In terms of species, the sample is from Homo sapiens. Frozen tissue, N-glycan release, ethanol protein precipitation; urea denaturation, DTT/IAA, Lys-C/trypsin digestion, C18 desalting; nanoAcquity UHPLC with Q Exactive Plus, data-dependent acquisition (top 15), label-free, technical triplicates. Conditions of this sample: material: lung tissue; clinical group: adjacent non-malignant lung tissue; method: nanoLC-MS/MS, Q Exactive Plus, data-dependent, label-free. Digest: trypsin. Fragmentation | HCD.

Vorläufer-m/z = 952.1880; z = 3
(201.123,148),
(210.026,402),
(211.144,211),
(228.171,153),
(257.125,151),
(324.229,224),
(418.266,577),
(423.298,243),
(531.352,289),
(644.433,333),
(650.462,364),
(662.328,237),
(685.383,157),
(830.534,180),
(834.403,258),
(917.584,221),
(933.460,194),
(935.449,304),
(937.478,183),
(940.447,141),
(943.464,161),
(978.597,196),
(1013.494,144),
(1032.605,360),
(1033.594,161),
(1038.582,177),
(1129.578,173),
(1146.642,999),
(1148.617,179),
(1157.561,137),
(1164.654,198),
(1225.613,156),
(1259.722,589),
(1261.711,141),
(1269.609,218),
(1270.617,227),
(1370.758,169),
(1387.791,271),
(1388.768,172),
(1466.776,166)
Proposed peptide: KVPILVAQEGESSQQLNDSSVIISALK as its M+1 isotope - 0.85; else KVPILVAQEGESSQQ[Deamidated]LNDSSVIISALK - 0.05
Modified residues: none
Calculated mass: 2852.5495 Da
Share of listed intensity explained: 60%
Taxon: Homo sapiens
Order not fixed by the main ion series: K1-V2, P3-V6, A7-E9, G10-E11, S12-Q14, D18-S19, S20-V21, S24-K27
Assignments for the first candidate: y4 at 418.266, y5 at 531.352, y6 at 644.433, y8 at 830.534, y10 at 1032.605, y11 at 1146.642, y12 at 1259.722, y13 at 1387.791, b2 at 228.171, b6 at 650.462, b9 at 978.597, b11 at 1164.654, b14 at 1466.776, y4-NH3(2+) at 201.123, y13-NH3 at 1370.758, y13-H2O(2+) at 685.383, b2-NH3 at 211.144, internal-QQ at 257.125, internal-PIL at 324.229, internal-VPIL at 423.298